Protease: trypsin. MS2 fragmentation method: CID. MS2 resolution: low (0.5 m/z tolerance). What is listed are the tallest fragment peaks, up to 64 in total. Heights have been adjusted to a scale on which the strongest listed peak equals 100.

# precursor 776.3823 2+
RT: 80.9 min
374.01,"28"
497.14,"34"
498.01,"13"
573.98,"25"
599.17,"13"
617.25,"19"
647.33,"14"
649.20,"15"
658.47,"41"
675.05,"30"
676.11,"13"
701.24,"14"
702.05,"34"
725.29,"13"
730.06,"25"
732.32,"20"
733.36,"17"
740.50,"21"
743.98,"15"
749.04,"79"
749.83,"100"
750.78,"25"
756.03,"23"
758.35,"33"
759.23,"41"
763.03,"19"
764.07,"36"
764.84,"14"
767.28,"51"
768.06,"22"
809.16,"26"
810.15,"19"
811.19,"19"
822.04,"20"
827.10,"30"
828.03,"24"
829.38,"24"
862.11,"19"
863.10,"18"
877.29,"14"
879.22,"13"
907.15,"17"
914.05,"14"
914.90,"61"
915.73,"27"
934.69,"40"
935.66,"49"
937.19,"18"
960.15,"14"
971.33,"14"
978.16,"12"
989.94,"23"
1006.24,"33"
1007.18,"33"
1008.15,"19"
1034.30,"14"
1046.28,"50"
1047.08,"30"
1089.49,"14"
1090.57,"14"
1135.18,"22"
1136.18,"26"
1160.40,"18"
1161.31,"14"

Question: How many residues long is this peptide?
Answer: 14 residues in total.

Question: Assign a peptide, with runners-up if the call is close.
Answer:
- FGIVEALM[Oxidation]TTVHSM	99%

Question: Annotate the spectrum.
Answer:
767.28,p-18(2+)
1006.24,y9
675.05,y6
374.01,y3
573.98,y5
730.06,b7
1135.18,y10
822.04,y7
617.25,b6
1160.40,b11-18
1161.31,b11-18+i
877.29,b8
676.11,y6+i
599.17,b6-18
978.16,b9

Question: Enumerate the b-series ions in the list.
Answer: b6, b7, b8 and b9.

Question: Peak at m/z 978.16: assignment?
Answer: m/z 978.16 is b9: the first 9 residues (FGIVEALMT), charge 1+.

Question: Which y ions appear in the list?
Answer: y3, y5, y6, y7, y9 and y10.